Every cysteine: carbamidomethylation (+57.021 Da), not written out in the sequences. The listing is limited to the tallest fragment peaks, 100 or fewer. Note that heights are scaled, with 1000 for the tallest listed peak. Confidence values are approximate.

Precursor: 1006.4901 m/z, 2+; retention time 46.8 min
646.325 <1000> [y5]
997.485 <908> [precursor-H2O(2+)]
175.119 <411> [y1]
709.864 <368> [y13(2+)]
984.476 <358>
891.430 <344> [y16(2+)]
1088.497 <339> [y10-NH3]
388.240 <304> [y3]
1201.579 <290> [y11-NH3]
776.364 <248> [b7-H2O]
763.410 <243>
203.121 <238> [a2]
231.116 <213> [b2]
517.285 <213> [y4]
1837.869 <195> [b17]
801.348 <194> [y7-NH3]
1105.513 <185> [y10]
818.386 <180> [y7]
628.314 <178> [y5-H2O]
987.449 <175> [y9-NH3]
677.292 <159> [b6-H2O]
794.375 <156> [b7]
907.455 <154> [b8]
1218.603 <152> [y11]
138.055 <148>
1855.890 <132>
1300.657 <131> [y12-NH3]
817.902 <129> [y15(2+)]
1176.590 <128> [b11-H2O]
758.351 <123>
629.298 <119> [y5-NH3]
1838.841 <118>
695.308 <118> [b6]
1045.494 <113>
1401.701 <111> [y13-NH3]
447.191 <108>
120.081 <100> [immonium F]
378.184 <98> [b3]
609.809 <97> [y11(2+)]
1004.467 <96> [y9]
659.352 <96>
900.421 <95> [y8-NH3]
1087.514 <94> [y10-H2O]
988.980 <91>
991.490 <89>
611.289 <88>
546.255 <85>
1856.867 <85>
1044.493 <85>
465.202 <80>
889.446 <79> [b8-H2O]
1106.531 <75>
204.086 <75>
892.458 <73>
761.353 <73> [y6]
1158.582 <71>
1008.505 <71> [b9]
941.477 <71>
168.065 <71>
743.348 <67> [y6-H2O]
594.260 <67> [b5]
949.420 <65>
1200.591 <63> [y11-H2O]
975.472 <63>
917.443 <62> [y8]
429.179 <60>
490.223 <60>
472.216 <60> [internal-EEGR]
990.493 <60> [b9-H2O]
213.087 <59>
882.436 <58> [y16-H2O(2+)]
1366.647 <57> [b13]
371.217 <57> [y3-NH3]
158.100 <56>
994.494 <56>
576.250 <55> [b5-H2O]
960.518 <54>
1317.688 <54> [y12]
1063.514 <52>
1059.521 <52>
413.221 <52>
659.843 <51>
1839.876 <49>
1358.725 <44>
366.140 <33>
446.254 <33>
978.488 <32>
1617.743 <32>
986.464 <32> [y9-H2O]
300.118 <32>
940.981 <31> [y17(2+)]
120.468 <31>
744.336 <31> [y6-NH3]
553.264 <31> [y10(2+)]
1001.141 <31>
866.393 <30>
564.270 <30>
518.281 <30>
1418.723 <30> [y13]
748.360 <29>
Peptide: MVFSETVITSVGDEEGRR
ID confidence: confident
Precursor error: -1.2 ppm | Matched intensity: 71% | Bonds covered: 15 of 17 | Protein match: Dickkopf-related protein 3 (DKK3, Q9UBP4) | Position in protein: 126-143 | Species: Homo sapiens | Precursor neutral mass: 2010.966 Da | Order not shown by the fragments: S4-E5, G16-R17

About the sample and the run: Sample origin: Homo sapiens. Precursor fragmentation: HCD.